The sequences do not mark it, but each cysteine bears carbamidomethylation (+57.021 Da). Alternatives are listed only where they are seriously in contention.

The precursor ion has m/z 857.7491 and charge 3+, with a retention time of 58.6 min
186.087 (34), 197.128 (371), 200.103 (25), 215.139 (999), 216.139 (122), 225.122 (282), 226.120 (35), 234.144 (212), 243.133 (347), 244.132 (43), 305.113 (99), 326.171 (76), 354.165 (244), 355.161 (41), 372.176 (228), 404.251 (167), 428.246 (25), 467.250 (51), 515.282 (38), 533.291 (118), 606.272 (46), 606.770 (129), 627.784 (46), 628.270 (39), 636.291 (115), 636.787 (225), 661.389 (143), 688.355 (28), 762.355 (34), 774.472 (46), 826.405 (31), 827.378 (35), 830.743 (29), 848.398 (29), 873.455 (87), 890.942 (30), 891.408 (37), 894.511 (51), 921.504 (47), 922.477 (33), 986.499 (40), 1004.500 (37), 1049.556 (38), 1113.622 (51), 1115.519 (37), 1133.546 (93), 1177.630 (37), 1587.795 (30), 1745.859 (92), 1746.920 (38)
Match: EIELEDKFENM[Oxidation]GAQM[Oxidation]LKEVASK
Estimated confidence: 0.99
Other possibilities: none close
PTMs: oxidation on M11 and oxidation on M15; Mass error: +0.4 ppm; Explained intensity: 62%; Backbone bonds with an ion: 12 of 21; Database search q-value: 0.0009; Measured neutral mass: 2570.225 Da; Residues the ladder does not order: E1-I2, L4-F8, N10-M11, G12-A13, V19-A20, S21-K22
Identified fragments: a2 215.139, b2 243.133, b2-H2O 225.122, b3-H2O 354.165, b3 372.176, y2 234.144, y4 404.251, y6 661.389, y5 533.291, b9 1133.546, b4-H2O 467.250, y11-CH4SO 1113.622, y8 921.504, y7 774.472, b8-H2O 986.499, y5-H2O 515.282, y9 1049.556, b8 1004.500, b9-H2O 1115.519, y11 1177.630, internal AQ 200.103

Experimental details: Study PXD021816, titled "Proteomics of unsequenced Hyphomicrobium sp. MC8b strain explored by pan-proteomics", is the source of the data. The sample material stems from Hyphomicrobium sp. MC8b. Sample details: strain: MC8b; material: cells; medium: mineral minimal medium; time: exponential phase; genome: PRJEB40967. The digest was prepared with trypsin. Measured on Q Exactive HF.